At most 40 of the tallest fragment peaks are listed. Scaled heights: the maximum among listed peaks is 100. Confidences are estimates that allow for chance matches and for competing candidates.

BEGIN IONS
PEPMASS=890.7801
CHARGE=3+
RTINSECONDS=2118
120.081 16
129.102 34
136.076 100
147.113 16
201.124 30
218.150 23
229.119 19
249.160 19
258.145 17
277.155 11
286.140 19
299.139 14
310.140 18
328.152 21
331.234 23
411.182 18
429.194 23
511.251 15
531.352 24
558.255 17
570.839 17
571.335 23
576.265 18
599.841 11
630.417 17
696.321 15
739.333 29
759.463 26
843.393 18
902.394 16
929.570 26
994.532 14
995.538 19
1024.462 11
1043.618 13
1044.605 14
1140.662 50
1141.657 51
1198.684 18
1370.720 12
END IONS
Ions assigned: y1 147.113, y2 218.150, y3 331.234, y5 531.352, y6 630.417, y7 759.463, y9 929.570, y10 1043.618, y11 1140.662, y11^2 570.839, y13 1370.720, b2 286.140, b8 1024.462, y1-H2O 129.102, y2-NH3 201.124, b6-H2O 696.321, b7-H2O 843.393, a2 258.145, int(ID) 229.119, int(YI-CO) 249.160, int(YI) 277.155, int(PTE-H2O) 310.140, int(PTE) 328.152, int(PNGLE) 511.251, int(PTETF) 576.265, int(PTETFY) 739.333, imm F 120.081, imm Y 136.076, y11 iso1 1141.657
Candidate sequences:
1. VE(cam)PTETFYYIDDPNGLEVSIIAK: 25%
2. VEPTE(cam)TFYYIDDPNGLEVSIIAK: 20%
3. (cam)-VEPTETFYYIDDPNGLEVSIIAK: 20%
Positional isomers that this scan does not fully resolve.
Precursor neutral mass: 2669.318 Da

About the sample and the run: Digestion was done with trypsin. MS/MS on Orbitrap Fusion Lumos, fragmentation by HCD.